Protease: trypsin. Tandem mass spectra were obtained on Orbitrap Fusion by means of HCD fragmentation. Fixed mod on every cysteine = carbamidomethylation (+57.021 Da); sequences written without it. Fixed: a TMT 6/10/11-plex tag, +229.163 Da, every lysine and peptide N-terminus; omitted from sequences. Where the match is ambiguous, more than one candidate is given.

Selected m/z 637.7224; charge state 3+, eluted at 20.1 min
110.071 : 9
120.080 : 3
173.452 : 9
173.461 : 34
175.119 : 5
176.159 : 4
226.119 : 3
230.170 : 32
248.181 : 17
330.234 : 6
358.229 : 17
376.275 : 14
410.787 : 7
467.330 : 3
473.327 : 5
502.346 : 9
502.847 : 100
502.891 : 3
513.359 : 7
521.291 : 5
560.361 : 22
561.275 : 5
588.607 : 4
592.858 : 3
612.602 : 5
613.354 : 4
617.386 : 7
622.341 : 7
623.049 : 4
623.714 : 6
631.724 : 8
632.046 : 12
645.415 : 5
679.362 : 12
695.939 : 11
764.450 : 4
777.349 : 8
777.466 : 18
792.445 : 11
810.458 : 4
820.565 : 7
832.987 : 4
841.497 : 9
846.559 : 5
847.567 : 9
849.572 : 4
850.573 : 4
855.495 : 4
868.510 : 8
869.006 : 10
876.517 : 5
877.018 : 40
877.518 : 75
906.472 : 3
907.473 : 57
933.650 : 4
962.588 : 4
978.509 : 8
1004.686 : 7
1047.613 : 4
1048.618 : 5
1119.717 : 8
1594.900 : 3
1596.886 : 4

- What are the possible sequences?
  QYTGIN[Deamidated]AISKK (99%)

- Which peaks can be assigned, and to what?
  * 376.275 = y_1
* 820.565 = y_3
* 410.787 = y_3²⁺
* 933.650 = y_4
* 467.330 = y_4²⁺
* 1004.686 = y_5
* 502.847 = y_5²⁺
* 1119.717 = y_6
* 560.361 = y_6²⁺
* 645.415 = y_8²⁺
* 695.939 = y_9²⁺
* 777.466 = y_10²⁺
* 358.229 = b_1
* 521.291 = b_2
* 622.341 = b_3
* 679.362 = b_4
* 792.445 = b_5
* 907.473 = b_6
* 978.509 = b_7
* 330.234 = a_1
* 764.450 = a_5
* 631.724 = prec-H2O³⁺
* 632.046 = prec-NH3³⁺
* 230.170 = cleaved tag

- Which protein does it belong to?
  Actin-related protein 3 (ACTR3, P61158), residues 255 to 265.

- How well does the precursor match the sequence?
  Error +0.4 ppm vs. calculated m/z 637.7221.

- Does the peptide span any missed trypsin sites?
  1 missed, following K10.

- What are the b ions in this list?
  b1, b2, b3, b4, b5, b6 and b7.